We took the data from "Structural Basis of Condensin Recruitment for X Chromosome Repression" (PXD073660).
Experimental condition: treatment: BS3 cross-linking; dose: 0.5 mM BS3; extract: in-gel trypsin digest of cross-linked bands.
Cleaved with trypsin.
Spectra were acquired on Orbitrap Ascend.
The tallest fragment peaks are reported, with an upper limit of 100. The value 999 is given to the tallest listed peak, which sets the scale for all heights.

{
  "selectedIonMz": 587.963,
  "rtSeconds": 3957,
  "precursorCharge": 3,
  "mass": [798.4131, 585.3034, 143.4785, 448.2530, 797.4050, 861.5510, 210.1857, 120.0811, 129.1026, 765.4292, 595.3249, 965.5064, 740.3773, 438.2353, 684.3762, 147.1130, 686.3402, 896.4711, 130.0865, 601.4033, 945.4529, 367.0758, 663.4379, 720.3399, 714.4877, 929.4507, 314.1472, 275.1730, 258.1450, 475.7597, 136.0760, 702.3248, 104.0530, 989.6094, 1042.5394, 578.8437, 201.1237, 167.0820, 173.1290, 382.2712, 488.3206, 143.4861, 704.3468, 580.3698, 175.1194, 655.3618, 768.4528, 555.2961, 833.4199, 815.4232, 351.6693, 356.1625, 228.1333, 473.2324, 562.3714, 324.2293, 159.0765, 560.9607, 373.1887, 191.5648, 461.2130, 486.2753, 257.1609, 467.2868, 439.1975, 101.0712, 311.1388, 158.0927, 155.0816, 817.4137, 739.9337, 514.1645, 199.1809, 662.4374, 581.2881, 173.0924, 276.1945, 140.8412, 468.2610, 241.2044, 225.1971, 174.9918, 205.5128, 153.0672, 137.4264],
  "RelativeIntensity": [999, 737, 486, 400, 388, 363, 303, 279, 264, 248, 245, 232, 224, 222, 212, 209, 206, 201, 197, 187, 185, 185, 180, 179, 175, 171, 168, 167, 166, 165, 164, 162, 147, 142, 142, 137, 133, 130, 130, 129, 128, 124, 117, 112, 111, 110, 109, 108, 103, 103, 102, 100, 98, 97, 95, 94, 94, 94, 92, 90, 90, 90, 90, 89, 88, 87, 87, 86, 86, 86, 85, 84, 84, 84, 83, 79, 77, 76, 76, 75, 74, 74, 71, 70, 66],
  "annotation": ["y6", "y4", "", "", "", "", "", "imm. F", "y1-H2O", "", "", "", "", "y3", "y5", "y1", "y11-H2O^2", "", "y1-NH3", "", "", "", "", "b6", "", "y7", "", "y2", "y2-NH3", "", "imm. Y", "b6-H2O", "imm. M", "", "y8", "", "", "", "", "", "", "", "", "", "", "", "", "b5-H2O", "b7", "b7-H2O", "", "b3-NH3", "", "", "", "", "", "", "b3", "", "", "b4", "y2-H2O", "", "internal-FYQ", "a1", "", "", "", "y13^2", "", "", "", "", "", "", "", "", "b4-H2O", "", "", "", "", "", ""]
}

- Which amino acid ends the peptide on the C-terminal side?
  That is lysine (K).

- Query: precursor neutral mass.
  Multiplying (m/z − 1.00728) by 3 gives a neutral mass of 1760.867 Da.

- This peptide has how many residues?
  It contains 14 residues.

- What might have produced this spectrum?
  QMLISM[Oxidation]LMNVFYQK - 0.90; or QMLISMLM[Oxidation]NVFYQK - 0.10
The doubt is over which residue is modified.

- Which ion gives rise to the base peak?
  m/z: 798.4131 | Ion: y6 | Description: the last 6 residues (NVFYQK), charge 1+

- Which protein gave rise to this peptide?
  Condensin complex subunit capg-1 (capg-1, G5EFJ4), residues 597 to 610.